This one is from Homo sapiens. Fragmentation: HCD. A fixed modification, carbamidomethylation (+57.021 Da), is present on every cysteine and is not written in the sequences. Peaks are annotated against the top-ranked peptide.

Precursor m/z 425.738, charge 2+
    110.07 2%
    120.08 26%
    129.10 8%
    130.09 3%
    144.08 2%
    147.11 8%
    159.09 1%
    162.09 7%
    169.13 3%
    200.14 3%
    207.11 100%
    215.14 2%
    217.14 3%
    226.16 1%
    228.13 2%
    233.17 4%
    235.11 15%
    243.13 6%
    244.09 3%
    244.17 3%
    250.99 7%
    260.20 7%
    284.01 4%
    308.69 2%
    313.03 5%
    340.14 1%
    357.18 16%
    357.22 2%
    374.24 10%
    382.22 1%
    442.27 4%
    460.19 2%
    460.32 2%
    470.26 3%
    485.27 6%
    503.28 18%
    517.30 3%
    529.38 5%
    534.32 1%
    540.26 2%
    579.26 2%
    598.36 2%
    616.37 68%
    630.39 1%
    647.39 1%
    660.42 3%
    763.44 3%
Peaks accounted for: 120.08 -> imm F | 129.10 -> y1-H2O | 130.09 -> y1-NH3 | 147.11 -> y1 | 200.14 -> internal NL-CO | 207.11 -> a2 | 215.14 -> internal LE-CO | 228.13 -> internal NL | 235.11 -> b2 | 243.13 -> internal LE | 244.09 -> internal EN | 260.20 -> y2 | 308.69 -> y5++ | 357.18 -> internal LEN | 357.22 -> y3-NH3 | 374.24 -> y3 | 382.22 -> y6++ | 470.26 -> internal LENL | 485.27 -> y4-H2O | 503.28 -> y4 | 598.36 -> y5-H2O | 616.37 -> y5 | 763.44 -> y6
Peptide candidates:
1) SFLENLK [medium, 70%]
2) SFLQ(deam)NLK [very low, 20%]
Measured neutral mass: 849.461 Da